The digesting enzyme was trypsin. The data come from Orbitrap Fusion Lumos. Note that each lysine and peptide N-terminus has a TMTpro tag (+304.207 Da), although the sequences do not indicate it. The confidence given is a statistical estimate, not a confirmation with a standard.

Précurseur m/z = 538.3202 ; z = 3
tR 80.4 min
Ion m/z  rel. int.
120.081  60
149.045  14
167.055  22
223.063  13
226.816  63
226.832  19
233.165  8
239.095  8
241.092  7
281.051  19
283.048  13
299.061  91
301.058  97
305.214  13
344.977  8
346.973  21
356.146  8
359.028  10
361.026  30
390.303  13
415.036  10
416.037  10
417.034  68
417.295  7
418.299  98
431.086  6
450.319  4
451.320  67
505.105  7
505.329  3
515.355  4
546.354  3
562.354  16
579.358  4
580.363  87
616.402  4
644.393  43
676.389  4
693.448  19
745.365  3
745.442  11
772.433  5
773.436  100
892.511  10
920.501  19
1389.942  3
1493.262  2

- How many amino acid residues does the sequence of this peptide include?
  8 amino acid residues.

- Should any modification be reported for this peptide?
  Negative.

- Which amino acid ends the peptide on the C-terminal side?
  It is lysine (K).

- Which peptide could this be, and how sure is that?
  * LPEEFLEK: almost certain

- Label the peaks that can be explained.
  773.436	b(4)
418.299	b(1)
580.363	y(2)
451.320	y(1)
120.081	F immonium
644.393	b(3)
920.501	b(5)
693.448	y(3)
562.354	y(2)-18
305.214	intact tag
390.303	a(1)
745.442	a(4)
892.511	a(5)
356.146	int(PEE)
616.402	a(3)
515.355	b(2)

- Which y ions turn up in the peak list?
  y1, y2 and y3.

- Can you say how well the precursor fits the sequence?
  From the calculated m/z, 538.3196, an error of +1.2 ppm follows.

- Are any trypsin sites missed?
  None.